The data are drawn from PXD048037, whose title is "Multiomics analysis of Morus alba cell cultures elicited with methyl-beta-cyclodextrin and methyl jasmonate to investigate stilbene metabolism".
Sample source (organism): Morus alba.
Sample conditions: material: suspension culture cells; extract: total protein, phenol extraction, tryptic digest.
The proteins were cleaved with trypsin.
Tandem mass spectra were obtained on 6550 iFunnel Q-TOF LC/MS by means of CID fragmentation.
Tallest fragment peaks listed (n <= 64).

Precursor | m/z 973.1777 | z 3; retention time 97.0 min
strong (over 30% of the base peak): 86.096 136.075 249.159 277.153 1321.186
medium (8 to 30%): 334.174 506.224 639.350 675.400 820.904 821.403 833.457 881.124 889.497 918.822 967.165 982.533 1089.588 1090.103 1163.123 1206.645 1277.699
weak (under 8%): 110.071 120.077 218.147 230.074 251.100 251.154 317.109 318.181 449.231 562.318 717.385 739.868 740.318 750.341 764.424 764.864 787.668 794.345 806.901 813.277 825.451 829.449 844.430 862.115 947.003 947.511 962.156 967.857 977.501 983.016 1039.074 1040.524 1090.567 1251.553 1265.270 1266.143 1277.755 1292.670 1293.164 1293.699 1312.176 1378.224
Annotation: 218.147: y2 +AK; 449.231: y5 +GSS; 562.318: y6 +L; 675.400: y7 +L; 1277.699: y12; 639.350: y12++; 764.424: y14++ +HL; 889.497: y16++ +LH; 947.003: y17++ +D; 982.533: y18++ +A; 1039.074: y19++ +L; 1089.588: y20++ +T; 1163.123: y21++ +F; 1206.645: y22++ +S; 1292.670: y24++ +GD; 862.115: y24+++; 1321.186: y25++ +G; 881.124: y25+++; 277.153: b2 +YL; 334.174: b3 +G; 506.224: b5 +GD; 740.318: b7 +SF; 820.904: b15++; 1040.524: b19++; 1312.176: y25-H2O++; 249.159: a2; 967.165: prec-H2O+++; 230.074: GGD internal; 317.109: GGDS internal; 86.096: immonium L/I; 110.071: immonium H; 136.075: immonium Y; 821.403: b15++ M+1; 947.511: y17++ M+1; 1293.164: y24++ M+1
ID: YLGGDSFTLADLHHLPTIQYLLGSSAK (99%)
Mods: none
Calculated monoisotopic mass: 2916.5022 Da
Mass error: +3.1 ppm
Cleavages seen: 16 of 26
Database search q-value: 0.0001
Protein: glutathione transferase (L484_009075, W9QWQ9)
Position in protein: 158-184
Measured neutral mass: 2916.511 Da
Residues whose order the peaks leave open: Y1-L2, G4-D5, L12-H13, H14-L15, P16-Q19, G23-S25, A26-K27